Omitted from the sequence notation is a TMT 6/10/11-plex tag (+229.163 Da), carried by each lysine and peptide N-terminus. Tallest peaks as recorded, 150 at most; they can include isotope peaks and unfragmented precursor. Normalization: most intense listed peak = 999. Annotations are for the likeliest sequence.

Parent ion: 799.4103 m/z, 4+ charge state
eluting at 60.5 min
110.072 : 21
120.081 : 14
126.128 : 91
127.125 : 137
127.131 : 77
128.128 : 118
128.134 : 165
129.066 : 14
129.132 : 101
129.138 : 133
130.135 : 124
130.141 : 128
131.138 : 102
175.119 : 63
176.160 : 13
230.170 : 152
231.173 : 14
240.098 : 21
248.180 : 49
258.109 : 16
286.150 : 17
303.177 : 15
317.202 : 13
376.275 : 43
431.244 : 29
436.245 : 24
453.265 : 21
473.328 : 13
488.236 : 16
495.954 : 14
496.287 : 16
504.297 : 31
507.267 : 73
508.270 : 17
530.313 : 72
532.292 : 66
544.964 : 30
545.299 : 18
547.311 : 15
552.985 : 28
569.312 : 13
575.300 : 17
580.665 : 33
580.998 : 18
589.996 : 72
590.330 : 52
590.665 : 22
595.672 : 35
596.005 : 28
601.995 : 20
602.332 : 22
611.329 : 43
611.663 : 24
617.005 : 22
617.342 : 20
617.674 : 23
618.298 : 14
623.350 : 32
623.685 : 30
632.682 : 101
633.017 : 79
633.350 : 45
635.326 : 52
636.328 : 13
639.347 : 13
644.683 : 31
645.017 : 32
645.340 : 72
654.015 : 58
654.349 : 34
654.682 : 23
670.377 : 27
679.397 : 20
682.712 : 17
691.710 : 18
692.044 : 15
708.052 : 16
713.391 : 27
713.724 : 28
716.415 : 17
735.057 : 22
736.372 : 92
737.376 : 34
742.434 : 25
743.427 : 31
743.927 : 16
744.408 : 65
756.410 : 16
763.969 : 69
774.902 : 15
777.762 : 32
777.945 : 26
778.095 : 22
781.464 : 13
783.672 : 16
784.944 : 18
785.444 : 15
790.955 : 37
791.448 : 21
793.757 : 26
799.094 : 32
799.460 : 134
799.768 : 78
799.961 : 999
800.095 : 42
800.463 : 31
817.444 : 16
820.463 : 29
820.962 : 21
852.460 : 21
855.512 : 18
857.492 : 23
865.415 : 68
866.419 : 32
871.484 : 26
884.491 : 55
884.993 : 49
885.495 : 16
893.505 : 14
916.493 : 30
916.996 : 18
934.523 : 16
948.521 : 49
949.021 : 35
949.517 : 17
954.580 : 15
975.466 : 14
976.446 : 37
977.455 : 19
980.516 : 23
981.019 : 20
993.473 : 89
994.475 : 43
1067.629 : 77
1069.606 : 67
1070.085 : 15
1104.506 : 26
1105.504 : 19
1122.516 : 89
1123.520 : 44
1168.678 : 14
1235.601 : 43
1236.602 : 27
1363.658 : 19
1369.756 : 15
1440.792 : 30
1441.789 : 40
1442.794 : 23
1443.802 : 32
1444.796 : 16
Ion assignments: 128.134 reporter ion, 230.170 intact tag, 127.125 reporter ion, 129.138 reporter ion, 130.141 reporter ion, 130.135 reporter ion, 128.128 reporter ion, 131.138 reporter ion, 129.132 reporter ion, 736.372 y6, 126.128 reporter ion, 1122.516 y9, 993.473 y8, 127.131 reporter ion, 507.267 y4, 865.415 y7, 175.119 y1, 654.015 b12+++, 635.326 y5, 1123.520 y9 iso1, 1235.601 y10, 611.329 b11+++, 994.475 y8 iso1, 976.446 y8-NH3, 737.376 y6 iso1, 654.349 b12+++ iso1, 866.419 y7 iso1, 743.427 b8++, 916.493 b11++, 544.964 b9+++, 1236.602 y10 iso1, 871.484 b5, 1104.506 y9-H2O, 611.663 b11+++ iso1, 436.245 b5++, 654.682 b12+++ iso2, 980.516 b12++, 602.332 int EDK, 852.460 b10++, 453.265 b7+++, 679.397 b7++, 981.019 b12++ iso1, 977.455 y8-NH3 iso1, 1363.658 y11, 1105.504 y9-H2O iso1, 916.996 b11++ iso1, 545.299 b9+++ iso1, 691.710 b13+++, 508.270 y4 iso1, 286.150 y2-NH3, 743.927 b8++ iso1, 496.287 b8+++ iso1, 488.236 y8-H2O++, 303.177 y2, 692.044 b13+++ iso1, 231.173 intact tag iso1, 495.954 b8+++, 120.081 Imm-F, 975.466 y8-H2O, 618.298 y10++, 636.328 y5 iso1
Potential peptides:
  RLQEDKEQM[+15.9949]AQQLEQETQGFQR, 99%
Monoisotopic mass: 3193.6192 Da
Mass error: -2.2 ppm
Explained intensity: 43%
Bonds covered: 15 of 21
Source protein: Plectin (PLEC, A0A9L0RSR0)
Location: 2575-2596
Taxon: Equus caballus
Stretches of unproven order: R1-D5, K6-E7, G19-F20

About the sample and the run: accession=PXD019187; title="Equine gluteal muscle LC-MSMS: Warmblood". The sample comes from Equus caballus. Experimental condition: strain: Warmblood; material: gluteus medius muscle; mixed groups: myofibrillar myopathy and control horses in one TMT10 set; extract: RIPA buffer protein extract, tryptic peptides. Protease used: trypsin. Measured on Q Exactive HF.